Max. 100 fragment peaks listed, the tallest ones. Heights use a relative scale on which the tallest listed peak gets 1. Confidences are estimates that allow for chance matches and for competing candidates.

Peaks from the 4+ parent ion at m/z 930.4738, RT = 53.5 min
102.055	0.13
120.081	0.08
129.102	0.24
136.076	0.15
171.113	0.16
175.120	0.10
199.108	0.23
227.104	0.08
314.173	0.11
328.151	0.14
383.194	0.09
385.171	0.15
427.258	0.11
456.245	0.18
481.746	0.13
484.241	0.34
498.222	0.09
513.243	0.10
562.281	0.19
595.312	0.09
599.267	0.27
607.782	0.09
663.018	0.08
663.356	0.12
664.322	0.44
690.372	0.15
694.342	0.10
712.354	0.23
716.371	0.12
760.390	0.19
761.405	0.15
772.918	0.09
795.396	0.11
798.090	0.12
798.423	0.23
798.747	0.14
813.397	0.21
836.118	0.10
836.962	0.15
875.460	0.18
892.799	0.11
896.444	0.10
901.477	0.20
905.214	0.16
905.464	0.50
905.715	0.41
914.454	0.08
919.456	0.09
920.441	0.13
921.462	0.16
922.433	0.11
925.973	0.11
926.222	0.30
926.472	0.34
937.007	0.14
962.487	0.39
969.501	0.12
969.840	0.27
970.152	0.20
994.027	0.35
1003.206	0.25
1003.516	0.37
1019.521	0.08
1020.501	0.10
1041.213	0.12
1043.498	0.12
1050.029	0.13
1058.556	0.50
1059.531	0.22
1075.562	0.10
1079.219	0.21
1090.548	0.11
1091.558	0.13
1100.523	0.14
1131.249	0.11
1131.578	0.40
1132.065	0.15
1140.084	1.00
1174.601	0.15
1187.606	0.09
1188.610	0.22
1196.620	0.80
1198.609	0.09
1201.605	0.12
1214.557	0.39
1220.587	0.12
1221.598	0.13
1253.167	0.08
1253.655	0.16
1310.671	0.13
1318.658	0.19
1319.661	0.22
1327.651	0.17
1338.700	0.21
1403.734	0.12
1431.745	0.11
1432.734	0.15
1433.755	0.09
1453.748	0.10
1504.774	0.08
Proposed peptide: TPEGVDLTTEGNILYENAEKLLENISNAKQQMR
Certainty: 90%
Not ruled out: PTEGVDLTTEGNILYENAEKLLENISNAKQQMR 5%
The peaks leave doubt about the order of one residue pair.
Modifications: none | Formula: C158H260N44O57S | Calculated mass: 3717.8520 Da | Error: +3.8 ppm | Share of listed intensity explained: 72% | Backbone bonds with an ion: 30 of 32 | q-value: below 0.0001 | Organism: Methanococcus maripaludis | Neutral mass: 3717.866 Da
Marked peaks for the first candidate: 175.12 y1 | 562.28 y4 | 690.37 y5 | 761.41 y6 | 875.46 y7 | 962.49 y8 | 481.75 y8++ | 1075.56 y9 | 595.31 y10++ | 1318.66 y11 | 1431.75 y12 | 716.37 y12++ | 772.92 y13++ | 836.96 y14++ | 901.48 y15++ | 937.01 y16++ | 994.03 y17++ | 663.02 y17+++ | 1058.56 y18++ | 1140.08 y19++ | 760.39 y19+++ | 1196.62 y20++ | 798.09 y20+++ | 1253.17 y21++ | 1338.70 y23++ | 892.80 y23+++ | 1453.75 y25++ | 969.50 y25+++ | 1079.22 y28+++ | 1131.25 y30+++ | 905.21 y32++++ | 199.11 b2 | 328.15 b3 | 385.17 b4 | 484.24 b5 | 599.27 b6 | 712.35 b7 | 813.40 b8 | 914.45 b9 | 1043.50 b10 | 1100.52 b11 | 1214.56 b12 | 1327.65 b13 | 1050.03 y18-NH3++ | 1131.58 y19-NH3++ | 1187.61 y20-H2O++ | 694.34 b7-H2O | 795.40 b8-H2O | 896.44 b9-H2O | 171.11 a2 | 456.25 a5 | 925.97 parent-H2O++++ | 926.22 parent-NH3++++ | 227.10 internal PE | 383.19 internal PEGV | 498.22 internal PEGVD | 102.06 E immonium | 136.08 Y immonium | 663.36 y17+++ isotope | 798.42 y20+++ isotope | 905.46 y32++++ isotope | 905.72 y32++++ 2nd isotope | 926.47 parent-NH3++++ isotope | 969.84 y25+++ isotope | 1319.66 y11 isotope

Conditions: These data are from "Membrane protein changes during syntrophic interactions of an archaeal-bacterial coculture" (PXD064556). The study covers Nitratidesulfovibrio vulgaris str. Hildenborough and Methanococcus maripaludis S2. Protein digestion was performed with trypsin. Recorded with HCD fragmentation (instrument: Orbitrap Exploris 480).